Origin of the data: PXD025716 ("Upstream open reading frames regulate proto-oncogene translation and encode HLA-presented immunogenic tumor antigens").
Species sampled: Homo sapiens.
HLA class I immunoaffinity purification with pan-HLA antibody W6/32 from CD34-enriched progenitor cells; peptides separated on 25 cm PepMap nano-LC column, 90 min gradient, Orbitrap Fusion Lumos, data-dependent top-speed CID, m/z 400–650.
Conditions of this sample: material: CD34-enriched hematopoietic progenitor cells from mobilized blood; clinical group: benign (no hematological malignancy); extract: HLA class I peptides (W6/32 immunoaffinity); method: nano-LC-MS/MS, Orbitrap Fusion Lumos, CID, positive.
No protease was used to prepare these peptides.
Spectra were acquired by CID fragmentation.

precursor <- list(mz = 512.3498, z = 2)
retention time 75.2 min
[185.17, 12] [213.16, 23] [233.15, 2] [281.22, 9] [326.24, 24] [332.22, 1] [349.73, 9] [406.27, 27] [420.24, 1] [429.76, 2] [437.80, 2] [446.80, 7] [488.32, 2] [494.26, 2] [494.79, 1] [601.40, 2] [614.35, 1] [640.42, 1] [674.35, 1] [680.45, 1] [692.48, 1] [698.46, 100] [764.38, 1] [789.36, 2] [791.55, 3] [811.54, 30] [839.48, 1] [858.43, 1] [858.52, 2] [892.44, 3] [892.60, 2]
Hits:
- VLLPLRVTL [very high]
Modifications: none
Chemical formula: C49H90N12O11
Theoretical neutral mass: 1022.6852 Da
Error: -0.2 ppm
Cleavages seen: 7 of 8
Protein match: Glycerol-3-phosphate acyltransferase 3 (GPAT3, Q53EU6)
Neutral mass: 1022.685 Da
Order not fixed by the main ion series: V1-L2
Fragment matches:
ion	m/z
a2+	185.17
b2+	213.16
y2+	233.15
b3+	326.24
y3+	332.22
y6++	349.73
y7++	406.27
b8-H2O++	437.80
b8++	446.80
y4+	488.32
y5+	601.40
y6-H2O+	680.45
b6+	692.48
y6+	698.46
b7+	791.55
y7+	811.54
b8+	892.60